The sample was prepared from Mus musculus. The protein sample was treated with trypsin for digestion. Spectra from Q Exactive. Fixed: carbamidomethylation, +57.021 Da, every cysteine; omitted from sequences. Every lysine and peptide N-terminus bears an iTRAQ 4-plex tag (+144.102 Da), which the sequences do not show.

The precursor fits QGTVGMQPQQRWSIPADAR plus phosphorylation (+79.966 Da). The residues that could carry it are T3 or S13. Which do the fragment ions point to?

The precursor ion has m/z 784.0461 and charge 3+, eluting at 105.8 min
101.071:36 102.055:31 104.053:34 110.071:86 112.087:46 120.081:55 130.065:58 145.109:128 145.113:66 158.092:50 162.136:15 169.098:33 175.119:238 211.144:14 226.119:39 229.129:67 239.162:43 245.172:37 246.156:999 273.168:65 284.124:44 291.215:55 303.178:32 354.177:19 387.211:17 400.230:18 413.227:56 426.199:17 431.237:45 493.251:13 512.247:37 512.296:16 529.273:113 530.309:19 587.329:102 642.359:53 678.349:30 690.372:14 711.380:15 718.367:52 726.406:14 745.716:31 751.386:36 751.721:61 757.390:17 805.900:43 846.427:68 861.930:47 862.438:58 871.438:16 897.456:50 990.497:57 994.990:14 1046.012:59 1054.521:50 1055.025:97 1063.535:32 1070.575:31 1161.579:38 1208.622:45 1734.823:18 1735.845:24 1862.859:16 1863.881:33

Modification at S13 explains b5 at 587.329, b6 at 718.367 and b7 at 846.427; modification at T3 does not. Position of the modification: S13. Written out: QGTVGMQPQQRWS[Phospho]IPADAR.

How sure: very high
Peak assignments: y2 246.156 | y1 175.119 | tag ion 145.109 | y5 529.273 | b5 587.329 | b7 846.427 | y2-NH3 229.129 | b1 273.168 | p-H3PO4(3+) 13C 751.721 | b14-H3PO4(2+) 862.438 | y18-H3PO4(2+) 990.497 | b3-H2O 413.227 | y6 642.359 | b6 718.367 | y1-NH3 158.092 | y8-H3PO4 897.456 | y15-H3PO4(2+) 861.930 | imm(R-NH3) 112.087 | b3 431.237 | int PAD 284.124 | b13-H3PO4(2+) 805.900 | int QP 226.119 | y5-NH3 512.247 | a1 245.172 | p-H3PO4(3+) 751.386 | imm(Q) 101.071 | imm(M) 104.053 | int PA 169.098 | b11(2+) 678.349 | int QPQ 354.177 | b4 530.309 | b4-H2O 512.296 | y7-H3PO4 711.380 | a6 690.372 | int IP 211.144